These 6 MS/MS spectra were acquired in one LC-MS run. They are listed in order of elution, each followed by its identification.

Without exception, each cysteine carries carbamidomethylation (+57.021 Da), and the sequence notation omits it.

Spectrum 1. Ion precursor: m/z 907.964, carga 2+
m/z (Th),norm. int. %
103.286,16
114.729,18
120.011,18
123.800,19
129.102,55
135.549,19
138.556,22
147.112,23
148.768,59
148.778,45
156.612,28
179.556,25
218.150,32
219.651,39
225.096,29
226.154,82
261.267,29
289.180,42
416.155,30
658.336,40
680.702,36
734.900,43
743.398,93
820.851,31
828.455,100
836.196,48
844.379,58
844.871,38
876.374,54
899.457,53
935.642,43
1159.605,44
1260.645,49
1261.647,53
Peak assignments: y1 +K = 147.112 | y2 +A = 218.150 | y9 = 828.455 | y12 +ETT = 1159.605 | y13 +T = 1260.645 | y15 2+ +PK = 743.398 | y1-H2O = 129.102 | precursor-NH3 2+ = 899.457 | internal PKTETT = 658.336 | y13 iso1 = 1261.647
ID: EEAPKTETTPAAQTAAAK, probability 0.90
Mods: none
Calculated monoisotopic mass: 1813.9058 Da
Protein: Peptidyl-prolyl cis-trans isomerase (VC_0354, Q9KV04)
Stretches of unproven order: E1-A3, P4-K5, E7-T9, P10-A16

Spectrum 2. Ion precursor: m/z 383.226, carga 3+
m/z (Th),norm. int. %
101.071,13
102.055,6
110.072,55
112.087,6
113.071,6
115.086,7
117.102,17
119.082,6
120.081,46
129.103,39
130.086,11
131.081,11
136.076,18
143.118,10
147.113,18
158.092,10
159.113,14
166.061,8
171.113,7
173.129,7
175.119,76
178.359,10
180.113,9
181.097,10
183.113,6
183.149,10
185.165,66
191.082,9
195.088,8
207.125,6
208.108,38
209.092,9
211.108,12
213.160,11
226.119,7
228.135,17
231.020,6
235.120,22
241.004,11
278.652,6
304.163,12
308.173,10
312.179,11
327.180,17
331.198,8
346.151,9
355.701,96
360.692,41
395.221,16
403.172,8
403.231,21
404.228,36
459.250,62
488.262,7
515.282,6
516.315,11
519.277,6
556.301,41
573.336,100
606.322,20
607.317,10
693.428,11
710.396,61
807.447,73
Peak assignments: y1 +R = 175.119 | y2 +E = 304.163 | y3 +V = 403.231 | y4 +I = 516.315 | y5 +G = 573.336 | y6 +H = 710.396 | y6 2+ = 355.701 | y7 +P = 807.447 | y7 2+ = 404.228 | b2 +LV = 213.160 | y1-NH3 = 158.092 | y7-H2O 2+ = 395.221 | y8-H2O 2+ = 459.250 | a2 = 185.165 | internal GI-CO = 143.118 | internal GI = 171.113 | internal HG = 195.088 | internal PH-CO = 207.125 | internal QP = 226.119 | internal VQ = 228.135 | internal PH = 235.120 | internal HGI = 308.173 | Q immonium = 101.071 | E immonium = 102.055 | H immonium = 110.072 | R-NH3 immonium = 112.087
ID: LVQPHGIVER, probability 0.99
Mods: none
Calculated monoisotopic mass: 1146.6509 Da
Protein: endopeptidase La (VC_1482, Q9KS01)
Stretches of unproven order: L1-V2

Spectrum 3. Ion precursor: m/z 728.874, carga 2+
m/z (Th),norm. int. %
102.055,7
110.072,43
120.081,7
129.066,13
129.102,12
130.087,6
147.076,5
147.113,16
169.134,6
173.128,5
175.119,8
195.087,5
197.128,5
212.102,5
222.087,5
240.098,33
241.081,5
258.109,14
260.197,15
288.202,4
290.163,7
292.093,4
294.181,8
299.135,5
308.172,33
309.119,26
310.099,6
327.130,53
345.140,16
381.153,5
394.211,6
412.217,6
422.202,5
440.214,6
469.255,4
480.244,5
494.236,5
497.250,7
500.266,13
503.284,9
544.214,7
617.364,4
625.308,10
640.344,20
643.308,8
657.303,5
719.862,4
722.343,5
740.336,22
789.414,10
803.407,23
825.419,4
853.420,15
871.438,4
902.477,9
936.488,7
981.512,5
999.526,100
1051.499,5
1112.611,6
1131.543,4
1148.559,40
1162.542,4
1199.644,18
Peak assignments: y1 +K = 147.113 | y2 +L = 260.197 | y4 +QD = 503.284 | y5 +H = 640.344 | y6 +Y = 803.407 | y7 +V = 902.477 | y8 +P = 999.526 | y8 2+ = 500.266 | y9 +L = 1112.611 | y10 +S = 1199.644 | b2 +EQ = 258.109 | b3 +S = 345.140 | y1-H2O = 129.102 | y1-NH3 = 130.087 | y8-H2O = 981.512 | b2-H2O = 240.098 | b2-NH3 = 241.081 | b3-H2O = 327.130 | b4-H2O = 440.214 | a1 = 102.055 | internal PV-CO = 169.134 | internal PV = 197.128 | internal HQD = 381.153 | internal HQDL = 494.236 | internal PVYH = 497.250 | internal YHQD = 544.214 | internal PVYHQ = 625.308 | internal PVYHQD = 740.336 | H immonium = 110.072
ID: EQSLPVYHQDLK, probability 0.99
Mods: none
Calculated monoisotopic mass: 1455.7358 Da
Protein: Transcriptional regulator, ROK family (VC_2007, Q9KQJ1)
Stretches of unproven order: E1-Q2, Q9-D10

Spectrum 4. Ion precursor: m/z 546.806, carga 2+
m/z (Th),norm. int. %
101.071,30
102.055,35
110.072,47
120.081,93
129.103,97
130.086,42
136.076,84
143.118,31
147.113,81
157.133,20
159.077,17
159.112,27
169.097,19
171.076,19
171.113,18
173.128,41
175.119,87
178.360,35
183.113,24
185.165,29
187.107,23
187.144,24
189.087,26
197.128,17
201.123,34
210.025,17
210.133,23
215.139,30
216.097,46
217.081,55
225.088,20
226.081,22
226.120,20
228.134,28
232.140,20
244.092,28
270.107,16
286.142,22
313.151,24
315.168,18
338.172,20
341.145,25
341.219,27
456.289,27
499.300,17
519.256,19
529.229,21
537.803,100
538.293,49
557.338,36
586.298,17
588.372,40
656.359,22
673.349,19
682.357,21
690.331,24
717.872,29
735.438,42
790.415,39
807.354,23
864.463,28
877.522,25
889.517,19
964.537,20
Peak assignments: y1 +K = 147.113 | y6 = 588.372 | y7 +F = 735.438 | y9 +AA = 877.522 | y10 +S = 964.537 | b2 +QS = 216.097 | y1-H2O = 129.103 | y1-NH3 = 130.086 | b3-NH3 = 270.107 | b4-NH3 = 341.145 | b6-H2O = 586.298 | a1 = 101.071 | precursor-H2O 2+ = 537.803 | precursor-NH3 2+ = 538.293 | F immonium = 120.081
ID: QSAAFVSGVVK, probability 0.99
Mods: none
Calculated monoisotopic mass: 1091.5975 Da
Protein: DNA topoisomerase 4 subunit B (parE, Q9KPD9)
Stretches of unproven order: V6-V10

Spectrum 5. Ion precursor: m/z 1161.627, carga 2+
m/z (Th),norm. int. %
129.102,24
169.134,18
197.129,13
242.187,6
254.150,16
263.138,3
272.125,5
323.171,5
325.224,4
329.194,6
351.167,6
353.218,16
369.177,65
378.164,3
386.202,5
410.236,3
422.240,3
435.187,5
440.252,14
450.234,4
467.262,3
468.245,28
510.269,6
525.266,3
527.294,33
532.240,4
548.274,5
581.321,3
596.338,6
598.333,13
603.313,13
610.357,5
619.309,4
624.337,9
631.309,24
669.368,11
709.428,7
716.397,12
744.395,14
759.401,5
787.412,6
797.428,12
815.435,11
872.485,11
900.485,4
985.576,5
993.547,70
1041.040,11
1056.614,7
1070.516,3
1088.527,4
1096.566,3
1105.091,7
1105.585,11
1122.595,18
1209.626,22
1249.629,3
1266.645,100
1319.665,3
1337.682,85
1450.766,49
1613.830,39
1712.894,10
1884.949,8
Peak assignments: y3 +GPR = 329.194 | y5 +PT = 527.294 | y6 +A = 598.333 | y7 +A = 669.368 | y8 +Q = 797.428 | y10 +PV = 993.547 | y11 +E = 1122.595 | y12 +S = 1209.626 | y13 +G = 1266.645 | y14 +A = 1337.682 | y15 +L = 1450.766 | y16 +Y = 1613.830 | y17 +V = 1712.894 | y19 +GD = 1884.949 | y21 2+ +PV = 1041.040 | y22 2+ +K = 1105.091 | b2 +IK = 242.187 | b6 = 610.357 | b7 +V = 709.428 | b8 +Y = 872.485 | b9 +L = 985.576 | b10 +A = 1056.614 | y5-NH3 = 510.269 | y13-NH3 = 1249.629 | y14-H2O = 1319.665 | y22-NH3 2+ = 1096.566 | internal PV-CO = 169.134 | internal PV = 197.129 | internal PVG = 254.150 | internal VY = 263.138 | internal VGD = 272.125 | internal KPV = 325.224 | internal PVGD = 369.177 | internal DVY = 378.164 | internal GDVY = 435.187 | internal PVQAA = 467.262 | internal PVGDV = 468.245 | internal PVGDVY = 631.309 | y22 2+ iso1 = 1105.585
ID: IKPVGDVYLAGSEPVQAAPTGPR, probability 0.99
Mods: none
Calculated monoisotopic mass: 2321.2379 Da
Protein: Cytochrome c5 (VC_0168, Q9KVH8)
Stretches of unproven order: P3-V4, G5-D6, P14-V15, P19-T20, G21-R23

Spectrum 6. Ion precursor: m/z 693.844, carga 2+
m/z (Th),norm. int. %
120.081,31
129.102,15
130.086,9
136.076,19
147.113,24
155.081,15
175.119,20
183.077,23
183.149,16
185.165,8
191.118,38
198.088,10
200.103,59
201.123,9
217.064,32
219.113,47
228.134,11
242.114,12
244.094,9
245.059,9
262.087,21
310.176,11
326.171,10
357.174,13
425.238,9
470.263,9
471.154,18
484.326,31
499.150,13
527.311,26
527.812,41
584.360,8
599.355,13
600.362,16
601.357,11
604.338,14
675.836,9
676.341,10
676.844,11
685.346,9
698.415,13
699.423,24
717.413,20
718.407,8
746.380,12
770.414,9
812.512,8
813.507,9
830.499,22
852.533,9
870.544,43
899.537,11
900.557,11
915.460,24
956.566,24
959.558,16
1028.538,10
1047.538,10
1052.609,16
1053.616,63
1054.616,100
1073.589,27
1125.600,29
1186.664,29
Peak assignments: y1 +K = 147.113 | y2 +Y = 310.176 | y7 = 915.460 | y8 +I = 1028.538 | y9 +P = 1125.600 | b2 +M[Oxidation]N = 262.087 | y1-H2O = 129.102 | y1-NH3 = 130.086 | b2-CH4SO = 198.088 | b2-NH3 = 245.059 | F immonium = 120.081 | Y immonium = 136.076
ID: M[Oxidation]NPIDVMFLYK, probability 0.90
Mods: oxidation on M1
Calculated monoisotopic mass: 1385.6723 Da
Protein: Phosphate transport regulator (VC_2441, Q9KPD1)
Stretches of unproven order: M1-N2, D5-L9

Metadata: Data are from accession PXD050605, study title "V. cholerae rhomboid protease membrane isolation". The sample comes from Vibrio cholerae O1 biovar El Tor str. N16961. Cells lysed by French Press, membranes pelleted by ultracentrifugation, SDS-PAGE gel cut into 10 bands, in-gel trypsin digestion, nanoLC-MS/MS on Orbitrap Fusion Lumos, data-dependent acquisition. Sample details: strain: N16961; material: membrane fraction; fraction: gel band 10. Digest: trypsin. The peptides were measured on Orbitrap Fusion Lumos.